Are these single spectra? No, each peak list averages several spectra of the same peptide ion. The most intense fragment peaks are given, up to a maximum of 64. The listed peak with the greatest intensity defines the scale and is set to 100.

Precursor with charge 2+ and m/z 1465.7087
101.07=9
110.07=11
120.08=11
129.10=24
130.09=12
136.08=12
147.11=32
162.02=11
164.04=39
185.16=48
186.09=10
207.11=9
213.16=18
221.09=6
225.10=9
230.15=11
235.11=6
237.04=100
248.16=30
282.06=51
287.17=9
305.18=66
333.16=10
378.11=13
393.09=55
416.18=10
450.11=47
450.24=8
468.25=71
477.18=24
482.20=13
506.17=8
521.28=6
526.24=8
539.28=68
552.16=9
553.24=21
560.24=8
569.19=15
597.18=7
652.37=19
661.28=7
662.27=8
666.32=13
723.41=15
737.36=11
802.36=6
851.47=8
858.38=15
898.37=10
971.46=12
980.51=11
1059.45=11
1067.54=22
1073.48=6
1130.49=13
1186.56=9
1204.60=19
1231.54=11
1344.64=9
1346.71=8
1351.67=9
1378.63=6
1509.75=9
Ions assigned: 147.11 [y1 +K]; 248.16 [y2 +T]; 305.18 [y3 +G]; 468.25 [y4 +Y]; 539.28 [y5 +A]; 652.37 [y6 +I]; 723.41 [y7 +A]; 851.47 [y8 +Q]; 980.51 [y9 +E]; 1067.54 [y10 +S]; 1204.60 [y11 +H]; 1351.67 [y12 +F]; 129.10 [y1-H2O]; 130.09 [y1-NH3]; 230.15 [y2-H2O]; 287.17 [y3-H2O]; 450.24 [y4-H2O]; 521.28 [y5-H2O]; 333.16 [internal QGF]; 416.18 [internal SEQA]; 482.20 [internal HSEQ]; 101.07 [Imm-Q]; 110.07 [Imm-H]; 120.08 [Imm-F]; 136.08 [Imm-Y]
Putative peptide: NTKVIC[+57.0215]QGFTGSQGTFHSEQAIAYGTK
Chance of being right: 98%
Alternatives: none close
Modifications: carbamidomethylation on C6 | Theoretical neutral mass: 2929.4029 Da | Protein: Succinate--CoA ligase [ADP-forming] subunit alpha (sucD, P0AGE9) | Location: 8-34 | Protein's organism: Escherichia coli | Order not fixed by the main ion series: N1-T15

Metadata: Source organism: Escherichia coli. These are HCD spectra.